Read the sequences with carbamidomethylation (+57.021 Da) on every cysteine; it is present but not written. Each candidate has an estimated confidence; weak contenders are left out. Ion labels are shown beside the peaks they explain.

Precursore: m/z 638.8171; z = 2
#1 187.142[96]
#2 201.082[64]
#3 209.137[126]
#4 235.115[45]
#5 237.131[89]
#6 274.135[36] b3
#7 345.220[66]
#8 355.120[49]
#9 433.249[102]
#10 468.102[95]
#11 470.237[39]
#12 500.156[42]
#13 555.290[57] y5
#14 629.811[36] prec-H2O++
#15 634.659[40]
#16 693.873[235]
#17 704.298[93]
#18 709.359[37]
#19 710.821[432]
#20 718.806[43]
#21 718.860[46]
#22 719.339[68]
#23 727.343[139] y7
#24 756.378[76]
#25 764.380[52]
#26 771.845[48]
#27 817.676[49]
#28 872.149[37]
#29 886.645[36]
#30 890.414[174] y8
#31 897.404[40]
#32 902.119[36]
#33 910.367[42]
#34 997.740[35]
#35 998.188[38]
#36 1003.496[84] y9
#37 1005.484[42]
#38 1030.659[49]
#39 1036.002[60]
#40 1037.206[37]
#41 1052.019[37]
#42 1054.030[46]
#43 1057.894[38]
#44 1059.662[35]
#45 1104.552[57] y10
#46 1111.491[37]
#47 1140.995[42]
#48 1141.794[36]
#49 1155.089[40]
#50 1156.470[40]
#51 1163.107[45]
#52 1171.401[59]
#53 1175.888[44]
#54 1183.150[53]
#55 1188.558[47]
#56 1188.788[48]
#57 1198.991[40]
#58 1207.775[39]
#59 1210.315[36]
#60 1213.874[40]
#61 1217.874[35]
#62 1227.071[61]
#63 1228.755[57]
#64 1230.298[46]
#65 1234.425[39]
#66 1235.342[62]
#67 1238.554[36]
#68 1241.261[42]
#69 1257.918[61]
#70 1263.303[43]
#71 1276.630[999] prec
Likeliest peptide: TATIYGDGSHVR
Probability: 0.70

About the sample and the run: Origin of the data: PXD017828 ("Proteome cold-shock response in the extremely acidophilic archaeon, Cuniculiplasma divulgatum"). Species of origin: Cuniculiplasma divulgatum. The study asks how the acidophilic archaeon Cuniculiplasma divulgatum responds to a short cold shock. Triplicate exponential cultures grown at 37 °C were split; one half was placed at 0 °C for 3 h while the other half stayed at 37 °C, and intracellular proteomes were compared by label-free quantification. Cells bead-beaten in ammonium bicarbonate with protease inhibitors; RapiGest denaturation, DTT/iodoacetamide, overnight trypsin digestion; glycophosphorylase B standard spiked; nanoACQUITY UPLC with SYNAPT G2-Si label-free quantification. Sample conditions: strain: S5 (JCM 30642T); material: cells; medium: modified DSMZ medium 88. Cleaved with trypsin.